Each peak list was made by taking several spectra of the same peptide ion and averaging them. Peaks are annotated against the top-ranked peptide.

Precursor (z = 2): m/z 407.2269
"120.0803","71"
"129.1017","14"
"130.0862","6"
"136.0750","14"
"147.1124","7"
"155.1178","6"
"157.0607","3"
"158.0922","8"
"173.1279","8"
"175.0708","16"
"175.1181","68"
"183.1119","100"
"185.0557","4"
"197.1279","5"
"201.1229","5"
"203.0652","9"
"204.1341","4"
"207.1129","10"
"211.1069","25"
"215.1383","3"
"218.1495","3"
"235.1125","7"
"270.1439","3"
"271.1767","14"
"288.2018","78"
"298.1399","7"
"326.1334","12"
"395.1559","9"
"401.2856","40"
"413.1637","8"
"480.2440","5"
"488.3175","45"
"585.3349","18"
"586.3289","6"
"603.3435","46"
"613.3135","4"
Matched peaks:
158.09 → y_1-NH3
173.13 → int SI-CO
175.07 → int DS-CO
175.12 → y_1
183.11 → a_2
185.06 → int DS-H2O
201.12 → int SI
203.07 → int DS
211.11 → b_2
271.18 → y_2-NH3
288.20 → y_2
298.14 → a_3
326.13 → b_3
395.16 → b_4-H2O
401.29 → y_3
413.16 → b_4
488.32 → y_4
585.33 → y_5-H2O
586.33 → y_5-H2O 13C
603.34 → y_5
Ranked matches:
- E[Glu->pyro-Glu]VDSIIR | very strong, 99%
PTMs: cyclisation to pyroglutamate on E1; Intensity explained: 76%; Backbone bonds with an ion: 5 of 6; Source protein: ATP-dependent protease ATPase subunit HslU (hslU, P0A6H5); Protein positions: 95-101; Species: Escherichia coli

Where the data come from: Organism: Escherichia coli. Fragmentation by HCD.